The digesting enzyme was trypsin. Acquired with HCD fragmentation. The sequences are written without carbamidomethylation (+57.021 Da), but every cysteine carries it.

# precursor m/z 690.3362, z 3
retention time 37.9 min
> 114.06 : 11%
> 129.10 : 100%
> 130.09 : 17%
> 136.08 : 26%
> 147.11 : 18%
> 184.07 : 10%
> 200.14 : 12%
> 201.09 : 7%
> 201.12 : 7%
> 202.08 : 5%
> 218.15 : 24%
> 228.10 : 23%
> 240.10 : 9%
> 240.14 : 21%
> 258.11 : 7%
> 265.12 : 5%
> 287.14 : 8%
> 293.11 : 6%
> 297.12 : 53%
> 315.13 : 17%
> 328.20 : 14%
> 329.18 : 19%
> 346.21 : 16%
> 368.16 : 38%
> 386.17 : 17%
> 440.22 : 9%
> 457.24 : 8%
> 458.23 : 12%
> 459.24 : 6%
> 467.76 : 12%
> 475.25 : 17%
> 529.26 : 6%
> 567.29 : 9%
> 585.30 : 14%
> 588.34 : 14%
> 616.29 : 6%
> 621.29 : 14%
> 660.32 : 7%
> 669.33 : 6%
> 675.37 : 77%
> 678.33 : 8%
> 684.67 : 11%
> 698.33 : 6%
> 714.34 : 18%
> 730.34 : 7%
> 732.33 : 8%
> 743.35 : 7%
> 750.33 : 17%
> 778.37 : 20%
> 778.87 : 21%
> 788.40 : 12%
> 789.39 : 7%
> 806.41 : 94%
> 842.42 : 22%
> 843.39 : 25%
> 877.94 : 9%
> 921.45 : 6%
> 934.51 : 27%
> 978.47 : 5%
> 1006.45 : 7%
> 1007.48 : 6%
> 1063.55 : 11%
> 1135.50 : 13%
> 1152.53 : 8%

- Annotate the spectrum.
  y1 at 147.11 | y2 at 218.15 | y3 at 346.21 | y4 at 475.25 | y5 at 588.34 | y6 at 675.37 | y7 at 806.41 | y8 at 934.51 | y8++ at 467.76 | y9 at 1063.55 | y11++ at 678.33 | y13++ at 778.37 | y14++ at 842.42 | y15++ at 877.94 | y16++ at 921.45 | y17++ at 978.47 | b1 at 114.06 | b2 at 228.10 | b3 at 315.13 | b4 at 386.17 | b6 at 585.30 | b7 at 714.34 | b8 at 843.39 | b9 at 1006.45 | b10 at 1135.50 | y1-H2O at 129.10 | y1-NH3 at 130.09 | y2-H2O at 200.14 | y2-NH3 at 201.12 | y3-H2O at 328.20 | y3-NH3 at 329.18 | y4-H2O at 457.24 | y4-NH3 at 458.23 | y7-H2O at 788.40 | y7-NH3 at 789.39 | y8-NH3++ at 459.24 | y11-H2O++ at 669.33 | b3-H2O at 297.12 | b4-H2O at 368.16 | b6-H2O at 567.29 | b13-H2O++ at 732.33 | a3 at 287.14 | int. NS-H2O at 184.07 | int. AE at 201.09 | int. NS at 202.08 | int. EQ-H2O at 240.10 | int. EQ at 258.11 | int. EY-CO at 265.12 | int. EY at 293.11 | immonium Y at 136.08 | y13++ M+1 at 778.87

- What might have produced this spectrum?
  [Acetyl]-ANSAKAEEYEKMSLEQAK [99%]